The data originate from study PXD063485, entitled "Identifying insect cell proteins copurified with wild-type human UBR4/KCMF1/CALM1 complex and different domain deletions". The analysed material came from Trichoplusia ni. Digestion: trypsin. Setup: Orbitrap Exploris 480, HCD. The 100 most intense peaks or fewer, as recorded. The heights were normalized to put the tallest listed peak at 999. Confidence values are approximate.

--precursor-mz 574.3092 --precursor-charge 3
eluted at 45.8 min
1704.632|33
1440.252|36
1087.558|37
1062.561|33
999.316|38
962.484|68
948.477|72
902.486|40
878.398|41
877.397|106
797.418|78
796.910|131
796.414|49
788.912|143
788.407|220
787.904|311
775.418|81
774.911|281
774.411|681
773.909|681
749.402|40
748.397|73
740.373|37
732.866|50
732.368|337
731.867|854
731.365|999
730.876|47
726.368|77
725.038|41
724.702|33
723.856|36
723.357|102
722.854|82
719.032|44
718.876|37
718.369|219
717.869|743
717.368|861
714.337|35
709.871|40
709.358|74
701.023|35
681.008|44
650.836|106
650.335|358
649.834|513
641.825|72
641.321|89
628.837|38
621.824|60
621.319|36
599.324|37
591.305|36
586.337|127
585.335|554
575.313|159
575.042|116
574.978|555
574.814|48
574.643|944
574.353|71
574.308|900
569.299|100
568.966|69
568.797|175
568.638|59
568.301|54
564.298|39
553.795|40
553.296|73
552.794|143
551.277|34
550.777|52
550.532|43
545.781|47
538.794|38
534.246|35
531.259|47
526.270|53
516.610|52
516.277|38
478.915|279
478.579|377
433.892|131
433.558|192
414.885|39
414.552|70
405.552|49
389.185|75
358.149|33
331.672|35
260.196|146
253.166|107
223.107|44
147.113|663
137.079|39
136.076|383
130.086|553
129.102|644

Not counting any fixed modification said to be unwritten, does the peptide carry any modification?
Negative.

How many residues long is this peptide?
14 amino acid residues.

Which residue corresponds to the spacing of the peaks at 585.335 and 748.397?
Measured gap 163.062 versus residue mass 163.063: a match to tyrosine (Y).

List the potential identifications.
{"LRSLDYAERHGYIK": "99%"}

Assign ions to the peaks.
m/z 129.10: y1-H2O
m/z 130.09: y1-NH3
m/z 136.08: imm. Y
m/z 137.08: imm. Y isotope
m/z 147.11: y1
m/z 253.17: b2-NH3
m/z 260.20: y2
m/z 358.15: int(HGY)
m/z 552.79: b9^2+
m/z 553.30: b9^2+ isotope
m/z 553.80: b9^2+ 2nd isotope
m/z 568.30: p-H2O^3+
m/z 568.64: p-H2O^3+ isotope
m/z 568.80: y9^2+
m/z 569.30: y9^2+ isotope
m/z 574.31: p^3+
m/z 574.64: p^3+ isotope
m/z 574.98: p^3+ 2nd isotope
m/z 575.31: p^3+ 3rd isotope
m/z 585.34: b5
m/z 586.34: b5 isotope
m/z 621.32: b10^2+
m/z 641.32: b11-NH3^2+
m/z 641.83: b11-NH3^2+ isotope
m/z 649.83: b11^2+
m/z 650.34: b11^2+ isotope
m/z 650.84: b11^2+ 2nd isotope
m/z 717.37: y12-H2O^2+
m/z 717.87: y12-H2O^2+ isotope
m/z 718.37: y12-H2O^2+ 2nd isotope
m/z 718.88: y12-H2O^2+ 3rd isotope
m/z 722.85: b12-NH3^2+
m/z 723.36: b12-NH3^2+ isotope
m/z 723.86: b12-NH3^2+ 2nd isotope
m/z 726.37: y12^2+
m/z 731.37: b12^2+
m/z 731.87: b12^2+ isotope
m/z 732.37: b12^2+ 2nd isotope
m/z 732.87: b12^2+ 3rd isotope
m/z 748.40: b6
m/z 749.40: b6 isotope
m/z 787.90: b13^2+
m/z 788.41: b13^2+ isotope
m/z 788.91: b13^2+ 2nd isotope
m/z 902.49: y7
m/z 948.48: b8
m/z 1087.56: b9-NH3

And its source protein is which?
Large ribosomal subunit protein uL2 (LOC113492691, A0A7E5VCT2), residues 29 to 42.

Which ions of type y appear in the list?
y1, y2, y7, y9 and y12.

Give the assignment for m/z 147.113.
m/z 147.113 is identified as y1, representing the last residue (K), charge 1+.

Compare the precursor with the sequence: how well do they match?
The theoretical value, m/z 574.3092, yields a relative error of +0.1 ppm.